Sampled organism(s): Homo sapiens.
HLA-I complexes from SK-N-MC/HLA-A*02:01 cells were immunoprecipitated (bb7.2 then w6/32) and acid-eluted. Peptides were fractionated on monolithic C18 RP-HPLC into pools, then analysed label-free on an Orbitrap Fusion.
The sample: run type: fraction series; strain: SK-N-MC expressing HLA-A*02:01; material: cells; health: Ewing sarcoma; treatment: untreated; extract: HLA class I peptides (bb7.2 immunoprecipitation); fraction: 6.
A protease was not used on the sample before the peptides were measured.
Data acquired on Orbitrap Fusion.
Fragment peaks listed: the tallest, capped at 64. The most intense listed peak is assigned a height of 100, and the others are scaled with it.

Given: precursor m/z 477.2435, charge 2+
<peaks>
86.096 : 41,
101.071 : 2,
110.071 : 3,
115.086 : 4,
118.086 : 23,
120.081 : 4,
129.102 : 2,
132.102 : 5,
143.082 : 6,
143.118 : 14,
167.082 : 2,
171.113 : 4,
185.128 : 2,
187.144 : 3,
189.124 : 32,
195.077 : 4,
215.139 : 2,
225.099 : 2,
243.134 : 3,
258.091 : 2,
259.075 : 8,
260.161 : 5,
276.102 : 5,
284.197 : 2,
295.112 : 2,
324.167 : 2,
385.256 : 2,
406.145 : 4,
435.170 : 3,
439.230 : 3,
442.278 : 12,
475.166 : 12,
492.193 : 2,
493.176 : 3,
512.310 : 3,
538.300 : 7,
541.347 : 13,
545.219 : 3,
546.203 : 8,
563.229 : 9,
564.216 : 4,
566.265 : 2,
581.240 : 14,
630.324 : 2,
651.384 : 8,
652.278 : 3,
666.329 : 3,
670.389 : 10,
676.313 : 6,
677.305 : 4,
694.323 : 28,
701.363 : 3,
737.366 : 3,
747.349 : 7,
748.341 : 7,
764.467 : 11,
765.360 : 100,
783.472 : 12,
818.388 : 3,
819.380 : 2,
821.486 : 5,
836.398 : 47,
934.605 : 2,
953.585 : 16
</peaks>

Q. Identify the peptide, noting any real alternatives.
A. QM(+15.99)FSAIAAV
Estimated confidence: 0.99

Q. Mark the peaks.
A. 86.10: Imm-L/I; 101.07: a1; 115.09: internal-AA-CO; 118.09: y1; 120.08: Imm-F; 143.08: internal-AA; 171.11: y2-H2O; 185.13: internal-AI; 189.12: y2; 258.09: b2-H2O; 259.08: b2-NH3; 260.16: y3; 276.10: b2; 295.11: internal-M(+15.99)F; 406.15: b3-NH3; 492.19: b4-H2O; 493.18: b4-NH3; 563.23: b5-H2O; 564.22: b5-NH3; 581.24: b5; 630.32: b6-CH4SO; 666.33: a6; 676.31: b6-H2O; 694.32: b6; 701.36: b7-CH4SO; 737.37: a7; 747.35: b7-H2O; 748.34: b7-NH3; 765.36: b7; 818.39: b8-H2O; 819.38: b8-NH3; 836.40: b8

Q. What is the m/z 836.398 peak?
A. m/z 836.398, ion b8, the first 8 residues (QMFSAIAA), charge 1+.